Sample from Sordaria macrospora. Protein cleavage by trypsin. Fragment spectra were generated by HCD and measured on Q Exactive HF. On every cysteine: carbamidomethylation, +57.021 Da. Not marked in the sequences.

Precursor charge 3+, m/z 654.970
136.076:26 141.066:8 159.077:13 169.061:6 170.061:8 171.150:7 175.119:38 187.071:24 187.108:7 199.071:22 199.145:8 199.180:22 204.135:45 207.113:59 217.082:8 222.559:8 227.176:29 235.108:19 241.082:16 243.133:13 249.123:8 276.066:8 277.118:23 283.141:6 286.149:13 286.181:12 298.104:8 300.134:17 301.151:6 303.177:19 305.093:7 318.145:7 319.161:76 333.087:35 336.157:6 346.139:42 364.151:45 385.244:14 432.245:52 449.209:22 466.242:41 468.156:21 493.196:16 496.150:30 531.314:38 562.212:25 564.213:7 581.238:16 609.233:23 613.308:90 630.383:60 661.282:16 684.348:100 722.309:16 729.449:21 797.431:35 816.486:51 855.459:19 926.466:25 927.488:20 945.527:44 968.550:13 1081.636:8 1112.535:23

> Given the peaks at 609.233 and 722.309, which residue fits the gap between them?
Here the gap is 113.076, a match for leucine or isoleucine (L/I) with its residue mass of 113.084.

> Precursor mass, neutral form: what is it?
1961.888 Da; that is (m/z − 1.00728) times 3.

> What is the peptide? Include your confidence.
CDGYILEGEELAFYQR
Est. probability: 99%
Other possibilities: n/a

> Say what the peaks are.
immonium Y = 136.076 | y1 = 175.119 | b2 = 276.066 | y2-NH3 = 286.149 | y2 = 303.177 | a3 = 305.093 | b3 = 333.087 | y3-NH3 = 449.209 | y3 = 466.242 | a4 = 468.156 | b4 = 496.150 | a5 = 581.238 | b5 = 609.233 | y4 = 613.308 | y5 = 684.348 | b6 = 722.309 | y6 = 797.431 | y7 = 926.466 | y9 = 1112.535

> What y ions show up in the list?
y1, y2, y3, y4, y5, y6, y7 and y9.